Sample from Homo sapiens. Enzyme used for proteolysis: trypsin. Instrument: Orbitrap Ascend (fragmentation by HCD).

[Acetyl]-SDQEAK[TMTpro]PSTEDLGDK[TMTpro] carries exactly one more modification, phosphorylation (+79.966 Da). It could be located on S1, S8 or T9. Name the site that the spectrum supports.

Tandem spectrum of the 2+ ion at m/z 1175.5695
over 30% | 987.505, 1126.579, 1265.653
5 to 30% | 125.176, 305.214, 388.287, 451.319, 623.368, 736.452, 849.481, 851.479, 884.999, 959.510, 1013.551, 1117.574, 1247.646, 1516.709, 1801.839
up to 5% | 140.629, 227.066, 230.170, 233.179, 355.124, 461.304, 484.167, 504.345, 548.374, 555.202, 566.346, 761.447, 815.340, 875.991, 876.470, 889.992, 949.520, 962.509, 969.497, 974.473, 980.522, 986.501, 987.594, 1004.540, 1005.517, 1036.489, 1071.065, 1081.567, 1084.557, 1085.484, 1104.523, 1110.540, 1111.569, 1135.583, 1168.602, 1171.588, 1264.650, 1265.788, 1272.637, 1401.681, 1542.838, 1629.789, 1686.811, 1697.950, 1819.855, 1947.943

Assigned site S1: [Acetyl]-S[Phospho]DQEAK[TMTpro]PSTEDLGDK[TMTpro]. The fragment evidence, y10++ at 849.481, y11++ at 884.999 and y9 at 1265.653, agrees with S1 but not with S8. The fragment evidence, y10++ at 849.481, y11++ at 884.999 and y9 at 1265.653, agrees with S1 but not with T9.

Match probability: 0.99
Interpreted peaks:
* 1126.579 = p-H3PO4++
* 1265.653 = y9
* 987.505 = b6-H3PO4
* 451.319 = y1
* 736.452 = y4
* 305.214 = intact tag
* 1516.709 = b11-H3PO4
* 623.368 = y3
* 884.999 = y11++
* 1801.839 = b14-H3PO4
* 849.481 = y10++
* 1013.551 = y13++
* 851.479 = y5
* 1247.646 = y9-H2O
* 1081.567 = y7
* 566.346 = y2
* 949.520 = y12++
* 1629.789 = b12-H3PO4
* 761.447 = int QEAK[TMTpro]
* 1168.602 = y8
* 355.124 = b3-H3PO4
* 980.522 = y6
* 1085.484 = b6
* 1401.681 = b10-H3PO4
* 484.167 = b4-H3PO4
* 227.066 = b2-H3PO4
* 1004.540 = y13-H2O++
* 504.345 = int AK[TMTpro]
* 1697.950 = y10
* 1084.557 = b7-H3PO4
* 1272.637 = b9-H3PO4
* 1071.065 = y14++
* 1171.588 = b8-H3PO4
* 555.202 = b5-H3PO4
* 962.509 = y6-H2O
* 875.991 = y11-H2O++
* 1686.811 = b13-H3PO4